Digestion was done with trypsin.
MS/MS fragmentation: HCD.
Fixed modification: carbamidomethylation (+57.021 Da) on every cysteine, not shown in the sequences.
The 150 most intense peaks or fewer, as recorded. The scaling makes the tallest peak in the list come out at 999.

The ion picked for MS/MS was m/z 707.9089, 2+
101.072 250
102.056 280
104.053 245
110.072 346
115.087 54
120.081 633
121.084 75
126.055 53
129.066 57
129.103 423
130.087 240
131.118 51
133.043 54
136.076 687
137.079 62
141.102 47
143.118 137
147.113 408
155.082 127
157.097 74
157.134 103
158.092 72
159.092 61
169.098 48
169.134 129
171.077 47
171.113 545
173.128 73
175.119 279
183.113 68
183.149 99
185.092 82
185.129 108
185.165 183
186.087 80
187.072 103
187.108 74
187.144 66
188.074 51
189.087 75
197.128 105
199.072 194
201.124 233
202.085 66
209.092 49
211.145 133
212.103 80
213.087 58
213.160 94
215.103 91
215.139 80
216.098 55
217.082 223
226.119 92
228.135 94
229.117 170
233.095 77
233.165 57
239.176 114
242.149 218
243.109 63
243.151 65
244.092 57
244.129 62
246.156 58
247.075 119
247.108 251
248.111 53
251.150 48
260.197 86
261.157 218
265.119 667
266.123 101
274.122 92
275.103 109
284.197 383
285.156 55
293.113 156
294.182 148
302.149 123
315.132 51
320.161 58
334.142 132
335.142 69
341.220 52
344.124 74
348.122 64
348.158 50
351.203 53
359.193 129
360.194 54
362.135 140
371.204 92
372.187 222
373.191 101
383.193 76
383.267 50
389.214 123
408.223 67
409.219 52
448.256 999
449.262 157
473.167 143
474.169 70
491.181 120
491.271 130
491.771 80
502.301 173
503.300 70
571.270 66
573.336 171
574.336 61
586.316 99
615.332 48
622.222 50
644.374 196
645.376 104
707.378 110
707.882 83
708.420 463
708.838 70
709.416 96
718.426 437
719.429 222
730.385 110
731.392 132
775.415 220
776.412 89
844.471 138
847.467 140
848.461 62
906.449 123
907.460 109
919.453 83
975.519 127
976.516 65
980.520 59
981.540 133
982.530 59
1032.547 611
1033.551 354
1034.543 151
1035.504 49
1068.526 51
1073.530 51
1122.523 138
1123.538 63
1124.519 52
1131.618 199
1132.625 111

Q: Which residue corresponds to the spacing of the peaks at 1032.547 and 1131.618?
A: Delta = 99.071; match: valine (V) (residue mass 99.068).

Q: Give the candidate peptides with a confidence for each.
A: VALVGQEPVLYAR, 0.99

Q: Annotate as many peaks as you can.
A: 101.072 Q immonium, 102.056 E immonium, 136.076 Y immonium, 137.079 Y immonium isotope, 143.118 a2, 158.092 y1-NH3, 171.113 b2, 175.119 y1, 246.156 y2, 284.197 b3, 285.156 internal VGQ, 315.132 internal GQE, 341.220 internal ALVG, 351.203 y6-NH3++, 383.267 b4, 409.219 y3, 718.426 y6, 719.429 y6 isotope, 847.467 y7, 975.519 y8, 976.516 y8 isotope, 1032.547 y9, 1033.551 y9 isotope, 1131.618 y10, 1132.625 y10 isotope

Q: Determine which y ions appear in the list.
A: y1, y2, y3, y6, y7, y8, y9 and y10.